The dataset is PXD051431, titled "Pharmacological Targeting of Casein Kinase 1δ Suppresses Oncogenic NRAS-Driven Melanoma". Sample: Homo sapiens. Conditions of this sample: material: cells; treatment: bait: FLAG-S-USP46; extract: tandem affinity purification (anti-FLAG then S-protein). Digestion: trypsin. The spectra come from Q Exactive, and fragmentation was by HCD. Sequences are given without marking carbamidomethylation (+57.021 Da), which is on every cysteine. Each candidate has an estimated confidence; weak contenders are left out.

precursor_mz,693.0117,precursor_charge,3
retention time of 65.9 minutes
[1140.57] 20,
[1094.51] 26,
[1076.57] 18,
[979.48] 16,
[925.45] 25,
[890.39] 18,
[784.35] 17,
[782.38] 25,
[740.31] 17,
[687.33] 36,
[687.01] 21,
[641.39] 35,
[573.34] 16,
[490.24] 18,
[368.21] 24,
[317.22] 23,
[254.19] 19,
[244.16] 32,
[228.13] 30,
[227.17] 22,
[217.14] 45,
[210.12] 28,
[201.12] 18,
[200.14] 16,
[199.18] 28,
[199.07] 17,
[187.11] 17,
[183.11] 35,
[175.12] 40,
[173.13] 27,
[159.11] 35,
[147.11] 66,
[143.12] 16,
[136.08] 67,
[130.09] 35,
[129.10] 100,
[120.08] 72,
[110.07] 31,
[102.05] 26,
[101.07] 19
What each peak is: immonium Q 101.07; immonium E 102.05; immonium F 120.08; a1 129.10; y1-NH3 130.09; y1 147.11; y3²⁺ 159.11; a2 200.14; b2-H2O 210.12; b2 228.13; y3 317.22; y6²⁺ 368.21; y8²⁺ 490.24; prec-H2O³⁺ 687.01; prec-NH3³⁺ 687.33; y13²⁺ 782.38; y16²⁺ 925.45; y8 979.48; y9 1094.51
Possible identities:
#1 (fo)-KAGTQIENIDEDFRDGLK (0.20)
#2 K(fo)AGTQIENIDEDFRDGLK (0.15)
#3 another sequence or form (0.65)
Too few site-determining ions to place the modification firmly.
Neutral mass: 2076.013 Da